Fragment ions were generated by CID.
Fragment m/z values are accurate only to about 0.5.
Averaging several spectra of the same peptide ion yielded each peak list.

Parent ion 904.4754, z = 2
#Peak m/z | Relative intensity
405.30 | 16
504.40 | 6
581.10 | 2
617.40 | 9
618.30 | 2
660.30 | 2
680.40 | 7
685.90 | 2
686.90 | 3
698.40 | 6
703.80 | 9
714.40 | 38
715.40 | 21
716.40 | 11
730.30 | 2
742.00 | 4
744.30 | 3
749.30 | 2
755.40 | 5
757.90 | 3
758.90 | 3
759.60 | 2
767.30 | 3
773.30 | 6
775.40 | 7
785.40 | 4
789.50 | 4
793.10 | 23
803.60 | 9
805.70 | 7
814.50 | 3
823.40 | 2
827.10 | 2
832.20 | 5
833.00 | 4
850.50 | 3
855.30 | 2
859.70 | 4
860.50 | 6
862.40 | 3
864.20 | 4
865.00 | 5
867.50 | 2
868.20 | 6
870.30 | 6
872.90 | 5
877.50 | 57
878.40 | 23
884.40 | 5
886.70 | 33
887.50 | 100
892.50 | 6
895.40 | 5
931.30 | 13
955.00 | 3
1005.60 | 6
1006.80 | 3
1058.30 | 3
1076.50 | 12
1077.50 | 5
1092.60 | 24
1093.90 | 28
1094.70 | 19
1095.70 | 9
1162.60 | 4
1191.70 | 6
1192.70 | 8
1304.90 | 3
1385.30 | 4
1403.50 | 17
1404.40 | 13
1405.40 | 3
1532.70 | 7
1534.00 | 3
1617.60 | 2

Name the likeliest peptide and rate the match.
{"VVTSTEVSQYPLVETR": 0.99}

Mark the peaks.
y3 (405.30) | y4 (504.40) | y6 (714.40) | y7 (877.50) | y8 (1005.60) | y9 (1092.60) | b8 (803.60) | b9 (931.30) | b14 (1532.70) | y7-NH3 (860.50) | b7-H2O (698.40) | b8-H2O (785.40) | b10-H2O (1076.50) | a8 (775.40) | y5 or b6 (617.40) | b13 or y12-H2O (1403.50) | y6 iso1 (715.40) | y7 iso1 (878.40)

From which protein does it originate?
Chloride channel protein ClC-Ka (Clcnka, Q06393), residues 570 to 585.

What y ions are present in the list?
y3, y4, y6, y7, y8 and y9.